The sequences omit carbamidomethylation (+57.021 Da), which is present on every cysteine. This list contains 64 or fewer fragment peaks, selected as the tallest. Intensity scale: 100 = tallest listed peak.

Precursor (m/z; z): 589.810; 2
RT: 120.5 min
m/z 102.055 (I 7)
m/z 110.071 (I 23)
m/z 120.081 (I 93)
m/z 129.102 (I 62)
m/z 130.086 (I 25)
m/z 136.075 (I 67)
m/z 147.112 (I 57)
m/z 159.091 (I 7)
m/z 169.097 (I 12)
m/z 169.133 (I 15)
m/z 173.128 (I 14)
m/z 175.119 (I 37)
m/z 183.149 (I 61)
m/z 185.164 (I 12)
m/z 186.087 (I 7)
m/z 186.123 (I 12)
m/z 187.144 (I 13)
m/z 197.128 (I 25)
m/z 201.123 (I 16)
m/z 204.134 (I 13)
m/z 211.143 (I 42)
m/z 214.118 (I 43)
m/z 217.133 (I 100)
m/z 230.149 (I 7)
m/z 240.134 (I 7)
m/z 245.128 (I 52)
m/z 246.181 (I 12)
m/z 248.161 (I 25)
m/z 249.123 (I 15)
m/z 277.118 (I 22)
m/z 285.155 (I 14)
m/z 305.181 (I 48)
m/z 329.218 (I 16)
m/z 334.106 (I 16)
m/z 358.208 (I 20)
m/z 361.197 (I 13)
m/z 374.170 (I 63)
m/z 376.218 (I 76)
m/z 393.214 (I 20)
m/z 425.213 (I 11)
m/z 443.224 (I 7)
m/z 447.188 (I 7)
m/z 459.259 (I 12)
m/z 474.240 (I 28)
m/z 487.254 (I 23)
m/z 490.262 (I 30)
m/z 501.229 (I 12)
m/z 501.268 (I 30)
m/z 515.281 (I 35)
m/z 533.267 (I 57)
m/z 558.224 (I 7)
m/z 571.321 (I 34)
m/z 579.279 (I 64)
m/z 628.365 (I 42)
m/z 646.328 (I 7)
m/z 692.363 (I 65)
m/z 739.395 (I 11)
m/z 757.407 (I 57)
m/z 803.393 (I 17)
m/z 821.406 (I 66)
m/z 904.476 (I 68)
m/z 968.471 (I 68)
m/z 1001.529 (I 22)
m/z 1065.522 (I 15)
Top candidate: LPFEIGEM(ox)VK
Conf.: confident
Alternatives: nothing close
Chemical formula: C54H87N11O16S
Theoretical neutral mass: 1177.6053 Da
Cleavages seen: 8 of 9
Observed mass: 1177.605 Da
Annotation: 147.112 y1; 246.181 y2; 393.214 y3; 579.279 y5; 692.363 y6; 821.406 y7; 968.471 y8; 1065.522 y9; 533.267 y9^2; 211.143 b2; 358.208 b3; 487.254 b4; 129.102 y1-H2O; 130.086 y1-NH3; 329.218 y3-CH4SO; 515.281 y5-CH4SO; 628.365 y6-CH4SO; 757.407 y7-CH4SO; 803.393 y7-H2O; 904.476 y8-CH4SO; 1001.529 y9-CH4SO; 501.268 y9-CH4SO^2; 183.149 a2; 459.259 a4; 334.106 internal GEM(ox); 374.170 internal PFE; 447.188 internal IGEM(ox); 102.055 E immonium; 120.081 F immonium

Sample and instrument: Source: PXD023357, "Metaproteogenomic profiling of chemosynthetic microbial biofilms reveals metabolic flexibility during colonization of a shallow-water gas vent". Metaproteogenomic study of filamentous chemosynthetic microbial biofilms at a shallow-water CO2/H2S gas vent, comparing a young biofilm (grown 4 days on glass slides) with an established filament community on rocks. One sample of each stage was analysed by label-free metaproteomics, with metagenomes used for protein identification. Experimental condition: organism: microbial mat metagenome (Epsilon- and Gammaproteobacteria); material: filamentous microbial biofilm; setting: shallow-water marine gas vent, about 3 m depth; extract: total protein, Laemmli buffer and urea, in-gel trypsin digest; method: label-free nanoLC-MS/MS, C18, Q Exactive HF, data-dependent acquisition. Enzyme: trypsin.